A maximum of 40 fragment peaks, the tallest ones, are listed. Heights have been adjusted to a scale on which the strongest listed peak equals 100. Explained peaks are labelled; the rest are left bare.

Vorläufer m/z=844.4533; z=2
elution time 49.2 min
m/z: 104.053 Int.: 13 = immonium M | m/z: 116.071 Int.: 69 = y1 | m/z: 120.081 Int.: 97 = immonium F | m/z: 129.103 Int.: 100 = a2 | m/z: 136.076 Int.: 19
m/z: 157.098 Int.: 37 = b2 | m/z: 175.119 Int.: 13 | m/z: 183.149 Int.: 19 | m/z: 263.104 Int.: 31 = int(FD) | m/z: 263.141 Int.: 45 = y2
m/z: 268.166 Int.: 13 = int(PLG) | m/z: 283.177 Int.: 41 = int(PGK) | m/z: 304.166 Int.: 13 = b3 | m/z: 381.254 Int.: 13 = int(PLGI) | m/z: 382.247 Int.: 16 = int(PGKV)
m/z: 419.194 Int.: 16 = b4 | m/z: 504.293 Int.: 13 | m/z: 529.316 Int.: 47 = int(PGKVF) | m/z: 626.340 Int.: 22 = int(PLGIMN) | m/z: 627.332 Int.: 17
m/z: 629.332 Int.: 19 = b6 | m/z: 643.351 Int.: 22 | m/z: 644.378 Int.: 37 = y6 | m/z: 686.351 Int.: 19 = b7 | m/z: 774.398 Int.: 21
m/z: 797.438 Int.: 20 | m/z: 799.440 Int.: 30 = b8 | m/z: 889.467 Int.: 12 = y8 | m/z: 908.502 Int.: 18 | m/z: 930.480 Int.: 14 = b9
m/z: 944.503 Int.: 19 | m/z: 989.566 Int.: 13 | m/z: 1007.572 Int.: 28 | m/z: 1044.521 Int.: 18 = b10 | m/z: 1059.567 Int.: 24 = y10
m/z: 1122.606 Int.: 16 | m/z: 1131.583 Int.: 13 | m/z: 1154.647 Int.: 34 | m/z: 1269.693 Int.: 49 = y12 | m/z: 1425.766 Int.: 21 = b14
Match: GVFDPLGIMNPGKVFP, 99%
PTMs: none
Elemental formula: C80H122N18O20S
Calculated mass: 1686.8803 Da
Explained intensity: 74%
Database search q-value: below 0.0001
Taxon: Nitratidesulfovibrio vulgaris
Order not fixed by the main ion series: G1-V2, P5-L6, P11-V14

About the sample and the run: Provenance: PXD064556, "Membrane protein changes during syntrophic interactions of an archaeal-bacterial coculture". Organisms in this study: Nitratidesulfovibrio vulgaris str. Hildenborough and Methanococcus maripaludis S2. Proteins were cut into peptides with trypsin. Instrument: Orbitrap Exploris 480, HCD.